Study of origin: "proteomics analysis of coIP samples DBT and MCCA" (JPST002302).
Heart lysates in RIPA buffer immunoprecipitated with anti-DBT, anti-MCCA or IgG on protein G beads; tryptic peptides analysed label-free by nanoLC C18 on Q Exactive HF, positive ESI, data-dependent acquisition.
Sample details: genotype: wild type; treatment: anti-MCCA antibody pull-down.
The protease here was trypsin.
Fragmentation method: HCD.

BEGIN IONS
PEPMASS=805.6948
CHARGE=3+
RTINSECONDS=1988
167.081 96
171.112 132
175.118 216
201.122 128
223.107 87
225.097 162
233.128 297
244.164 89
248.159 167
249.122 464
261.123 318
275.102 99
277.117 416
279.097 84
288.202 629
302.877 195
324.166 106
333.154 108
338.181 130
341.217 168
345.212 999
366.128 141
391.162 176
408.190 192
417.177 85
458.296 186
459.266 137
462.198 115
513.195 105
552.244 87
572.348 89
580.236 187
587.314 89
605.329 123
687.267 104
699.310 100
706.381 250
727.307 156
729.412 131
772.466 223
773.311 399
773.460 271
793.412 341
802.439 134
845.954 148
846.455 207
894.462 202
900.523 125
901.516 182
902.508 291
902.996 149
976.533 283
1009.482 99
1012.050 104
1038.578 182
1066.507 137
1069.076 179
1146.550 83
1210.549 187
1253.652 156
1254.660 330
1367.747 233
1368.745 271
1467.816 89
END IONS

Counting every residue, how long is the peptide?
22 residues.

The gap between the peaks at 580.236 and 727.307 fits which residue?
Between the peaks lies a gap of 147.071, matching phenylalanine (F), for which the residue mass is 147.068.

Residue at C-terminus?
Lysine [K].

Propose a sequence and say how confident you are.
N(deam)GFPYFSYDLGSGDTSTM(ox)IPTK
Estimated probability: 0.95

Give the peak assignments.
y2 248.159
y3 345.212
internal SYD 366.128
internal FPY 408.190
b4 417.177
y4 458.296
internal FSYD 513.195
a5 552.244
b5 580.236
y5-H2O 587.314
y5 605.329
a6 699.310
y6 706.381
b6 727.307
y7-CH4SO 729.412
internal PYFSYD 773.311
y7 793.412
y8 894.462
y9 1009.482
y10 1066.507
y12 1210.549

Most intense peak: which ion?
m/z 345.212 is assigned as y3, that is, the last 3 residues (PTK), charge 1+.

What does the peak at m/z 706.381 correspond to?
The ion observed at m/z 706.381 is y6. It represents the last 6 residues (TMIPTK), charge 1+.

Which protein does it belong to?
Laminin subunit alpha-2 (Lama2, Q60675), residues 2816 to 2837.

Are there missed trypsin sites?
No missed cleavages.